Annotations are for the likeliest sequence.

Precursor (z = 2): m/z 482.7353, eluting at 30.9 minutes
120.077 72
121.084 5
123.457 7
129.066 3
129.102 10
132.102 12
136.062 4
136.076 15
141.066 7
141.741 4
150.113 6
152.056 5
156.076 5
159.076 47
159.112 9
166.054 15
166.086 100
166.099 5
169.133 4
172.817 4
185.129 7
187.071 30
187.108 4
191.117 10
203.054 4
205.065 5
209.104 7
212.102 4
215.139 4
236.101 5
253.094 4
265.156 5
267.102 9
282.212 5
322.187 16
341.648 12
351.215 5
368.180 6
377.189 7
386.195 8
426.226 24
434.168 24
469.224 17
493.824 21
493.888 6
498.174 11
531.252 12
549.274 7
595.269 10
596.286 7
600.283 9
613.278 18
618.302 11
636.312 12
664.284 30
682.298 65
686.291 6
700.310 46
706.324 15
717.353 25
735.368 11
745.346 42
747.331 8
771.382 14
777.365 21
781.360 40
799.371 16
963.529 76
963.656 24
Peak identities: 166.086 y1 +F; 265.156 y2 +V; 185.129 b2 +LA; 322.187 b3 +H; 469.224 b4 +M(+15.99); 613.278 b6 +GS; 700.310 b7 +S; 799.371 b8 +V; 595.269 b6-H2O; 636.312 b7-CH4SO; 682.298 b7-H2O; 781.360 b8-H2O; 771.382 a8
Rank 1: LAHM(+15.99)GSSVF
Reliability: very high
Theoretical neutral mass: 963.4484 Da
Precursor error: +7.9 ppm
Matched intensity: 32%
Backbone bonds with an ion: 6 of 8
Taxon: Homo sapiens
Neutral mass: 963.456 Da
Order taken from the database: L1-A2, G5-S6

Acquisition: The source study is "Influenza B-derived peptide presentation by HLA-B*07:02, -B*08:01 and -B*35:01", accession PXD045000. The sample originates from Homo sapiens. Experimental condition: strain: C1R.B*35:01; material: B-lymphoblastoid cells; genotype: transfected with HLA-B*35:01; treatment: uninfected; extract: HLA class I peptides immunopurified with W6/32 antibody; fraction: pool 9. No protease was added before measurement. These spectra were measured on Q Exactive.